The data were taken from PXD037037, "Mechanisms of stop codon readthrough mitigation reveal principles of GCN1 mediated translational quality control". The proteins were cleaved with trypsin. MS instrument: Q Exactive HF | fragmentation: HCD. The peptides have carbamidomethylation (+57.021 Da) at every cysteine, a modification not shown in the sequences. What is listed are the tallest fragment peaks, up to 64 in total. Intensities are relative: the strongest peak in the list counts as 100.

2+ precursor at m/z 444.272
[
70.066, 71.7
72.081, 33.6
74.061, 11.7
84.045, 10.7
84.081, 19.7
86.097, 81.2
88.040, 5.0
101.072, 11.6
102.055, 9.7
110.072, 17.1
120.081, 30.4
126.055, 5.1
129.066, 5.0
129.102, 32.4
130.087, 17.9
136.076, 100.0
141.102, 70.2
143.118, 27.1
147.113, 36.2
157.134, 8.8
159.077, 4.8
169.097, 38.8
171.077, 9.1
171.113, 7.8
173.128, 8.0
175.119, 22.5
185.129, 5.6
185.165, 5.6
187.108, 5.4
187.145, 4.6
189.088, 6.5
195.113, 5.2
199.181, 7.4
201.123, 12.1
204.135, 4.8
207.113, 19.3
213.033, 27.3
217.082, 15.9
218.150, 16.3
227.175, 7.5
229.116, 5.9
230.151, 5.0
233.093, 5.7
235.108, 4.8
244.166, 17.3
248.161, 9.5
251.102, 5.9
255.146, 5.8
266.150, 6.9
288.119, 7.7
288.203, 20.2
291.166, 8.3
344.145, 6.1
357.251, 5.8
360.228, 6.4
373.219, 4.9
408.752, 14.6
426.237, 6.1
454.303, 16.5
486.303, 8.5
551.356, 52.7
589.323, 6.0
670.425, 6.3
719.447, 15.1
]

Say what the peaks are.
70.066 = immonium P, 84.081 = immonium K-NH3, 86.097 = immonium L/I, 129.102 = y1-H2O, 130.087 = y1-NH3, 141.102 = a2, 147.113 = y1, 169.097 = b2, 266.150 = b3, 357.251 = y3, 360.228 = y7++, 408.752 = y8++, 454.303 = y4, 551.356 = y5, 719.447 = y7

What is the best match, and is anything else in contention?
APPAPPPLK
P(correct): 99%

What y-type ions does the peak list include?
y1, y3, y4, y5, y7 and y8.

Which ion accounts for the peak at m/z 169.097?
Ion: b2. m/z: 169.097. Corresponds to the first 2 residues (AP), charge 1+.

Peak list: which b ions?
b2 and b3.

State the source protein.
Uncharacterized protein (C08F8.9, Q7YX96, Caenorhabditis elegans), residues 4 to 12.